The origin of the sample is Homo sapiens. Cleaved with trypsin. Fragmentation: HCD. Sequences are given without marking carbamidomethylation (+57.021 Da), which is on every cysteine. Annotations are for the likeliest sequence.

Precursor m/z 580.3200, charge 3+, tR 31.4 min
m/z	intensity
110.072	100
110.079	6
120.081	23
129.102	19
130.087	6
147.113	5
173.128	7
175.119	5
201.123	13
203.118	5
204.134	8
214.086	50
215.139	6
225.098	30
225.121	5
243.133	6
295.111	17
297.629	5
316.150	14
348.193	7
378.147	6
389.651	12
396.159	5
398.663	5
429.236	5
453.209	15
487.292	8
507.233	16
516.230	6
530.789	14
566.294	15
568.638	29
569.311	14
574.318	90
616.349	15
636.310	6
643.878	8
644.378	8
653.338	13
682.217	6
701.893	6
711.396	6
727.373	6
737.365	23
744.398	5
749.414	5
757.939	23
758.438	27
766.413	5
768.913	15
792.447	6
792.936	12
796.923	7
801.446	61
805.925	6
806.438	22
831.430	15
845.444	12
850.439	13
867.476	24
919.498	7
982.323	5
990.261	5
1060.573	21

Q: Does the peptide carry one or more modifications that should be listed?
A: No reportable modification.

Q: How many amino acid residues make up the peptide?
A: Number of residues: 15.

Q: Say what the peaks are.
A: y1+ (147.113); y2+ (204.134); y7+ (845.444); y9+ (1060.573); y9++ (530.789); y11++ (643.878); y14++ (801.446); b2+ (225.098); b4+ (453.209); b5+ (566.294); b7+ (766.413); b12++ (711.396); b14++ (796.923); y1-H2O+ (129.102); y1-NH3+ (130.087); y13-NH3++ (749.414); y14-H2O++ (792.447); y14-NH3++ (792.936); p-H2O+++ (574.318); int SL-CO (173.128); int SL (201.123); int EL-CO (215.139); int EL (243.133); int SLD (316.150); int SLDL (429.236); imm(H) (110.072); y11++ isotope (644.378)

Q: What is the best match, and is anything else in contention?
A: HSLDLLSKERELNGK
Probability: 99%

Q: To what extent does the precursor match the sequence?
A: Calc. m/z 580.3197, error +0.5 ppm.

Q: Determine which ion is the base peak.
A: What appears at m/z 110.072 is imm(H), namely the immonium ion of histidine.